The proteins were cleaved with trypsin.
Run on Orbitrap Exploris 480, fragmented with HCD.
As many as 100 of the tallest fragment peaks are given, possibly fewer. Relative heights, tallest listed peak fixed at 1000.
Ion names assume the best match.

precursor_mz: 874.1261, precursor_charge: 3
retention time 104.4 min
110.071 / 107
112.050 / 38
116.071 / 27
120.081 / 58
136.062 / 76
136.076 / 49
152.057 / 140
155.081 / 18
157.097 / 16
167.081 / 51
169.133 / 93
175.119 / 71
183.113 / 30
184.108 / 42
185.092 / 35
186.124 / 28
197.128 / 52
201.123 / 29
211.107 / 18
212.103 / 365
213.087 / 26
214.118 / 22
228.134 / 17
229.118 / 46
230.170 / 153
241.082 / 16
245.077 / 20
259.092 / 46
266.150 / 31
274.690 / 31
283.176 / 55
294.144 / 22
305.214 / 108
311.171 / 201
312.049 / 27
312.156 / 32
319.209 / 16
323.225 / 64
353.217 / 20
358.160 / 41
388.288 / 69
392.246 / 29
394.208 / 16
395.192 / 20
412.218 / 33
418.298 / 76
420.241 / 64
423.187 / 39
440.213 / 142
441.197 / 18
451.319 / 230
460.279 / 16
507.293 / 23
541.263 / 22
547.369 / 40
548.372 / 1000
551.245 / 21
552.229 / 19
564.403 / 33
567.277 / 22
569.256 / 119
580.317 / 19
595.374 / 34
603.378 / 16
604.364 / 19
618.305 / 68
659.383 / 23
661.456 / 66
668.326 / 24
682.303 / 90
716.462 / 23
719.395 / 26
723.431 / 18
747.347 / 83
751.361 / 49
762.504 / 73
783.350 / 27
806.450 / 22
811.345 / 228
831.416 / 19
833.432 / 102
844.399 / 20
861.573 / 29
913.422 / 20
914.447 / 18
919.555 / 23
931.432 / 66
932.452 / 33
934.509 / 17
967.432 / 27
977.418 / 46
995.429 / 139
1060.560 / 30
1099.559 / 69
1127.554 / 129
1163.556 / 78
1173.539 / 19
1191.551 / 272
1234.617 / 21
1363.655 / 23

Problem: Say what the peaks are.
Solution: 451.319 y1; 548.372 y2; 274.690 y2 2+; 661.456 y3; 762.504 y4; 861.573 y5; 420.241 b1; 567.277 b2; 682.303 b3; 811.345 b4; 995.429 b6; 1191.551 b8; 618.305 b3-CH4SO; 747.347 b4-CH4SO; 844.399 b5-CH4SO; 931.432 b6-CH4SO; 977.418 b6-H2O; 1127.554 b8-CH4SO; 1173.539 b8-H2O; 392.246 a1; 783.350 a4; 967.432 a6; 1163.556 a8; 311.171 internal VPN; 358.160 internal VEE; 440.213 internal PNVE; 507.293 internal PVPNV; 569.256 internal PNVEE; 668.326 internal PNVEEV; 305.214 cleaved tag

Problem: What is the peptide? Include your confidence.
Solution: (+304.21)-DM(+15.99)DEPSPVPNVEEVTLPK(+304.21) (99%)

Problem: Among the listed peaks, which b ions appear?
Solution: b1, b2, b3, b4, b6 and b8.

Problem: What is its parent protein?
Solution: SWI/SNF complex subunit SMARCC2 (SMARCC2, Q8TAQ2), residues 342 to 359.

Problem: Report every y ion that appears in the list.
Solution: y1, y2, y3, y4 and y5.